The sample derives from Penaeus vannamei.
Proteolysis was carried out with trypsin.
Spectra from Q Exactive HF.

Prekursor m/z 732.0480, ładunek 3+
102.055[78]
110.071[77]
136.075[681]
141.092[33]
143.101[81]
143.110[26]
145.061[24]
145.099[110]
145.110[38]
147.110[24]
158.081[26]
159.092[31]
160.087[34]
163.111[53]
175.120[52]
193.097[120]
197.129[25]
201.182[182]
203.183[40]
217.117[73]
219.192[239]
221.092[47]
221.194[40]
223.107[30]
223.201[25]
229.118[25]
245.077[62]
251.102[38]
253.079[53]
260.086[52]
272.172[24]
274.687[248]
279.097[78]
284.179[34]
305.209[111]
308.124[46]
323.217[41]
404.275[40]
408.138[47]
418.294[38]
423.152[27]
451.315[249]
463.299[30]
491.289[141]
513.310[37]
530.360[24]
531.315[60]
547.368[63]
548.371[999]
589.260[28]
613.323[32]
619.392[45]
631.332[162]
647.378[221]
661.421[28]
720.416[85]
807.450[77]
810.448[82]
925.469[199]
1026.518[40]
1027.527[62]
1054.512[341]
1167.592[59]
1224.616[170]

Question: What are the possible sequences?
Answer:
1) [iTRAQ8plex]-WGVYDEIGYSGDPK[iTRAQ8plex] 99%

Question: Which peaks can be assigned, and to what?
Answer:
102.055 → imm. E
136.075 → imm. Y
145.061 → SG internal
159.092 → imm. W
193.097 → GY-CO internal
221.092 → GY internal
223.107 → YS-CO internal
245.077 → DE internal
251.102 → YS internal
260.086 → SGD internal
274.687 → y2^2+
279.097 → YD internal
305.209 → tag ion
308.124 → GYS internal
408.138 → YDE internal
423.152 → YSGD internal
451.315 → y1
463.299 → a1
491.289 → b1
530.360 → y2-H2O
548.371 → y2
619.392 → a3
647.378 → b3
720.416 → y4
807.450 → y5
810.448 → b4
925.469 → b5
1026.518 → a6
1027.527 → y7
1054.512 → b6
1167.592 → b7
1224.616 → b8

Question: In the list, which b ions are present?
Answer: b1, b3, b4, b5, b6, b7 and b8.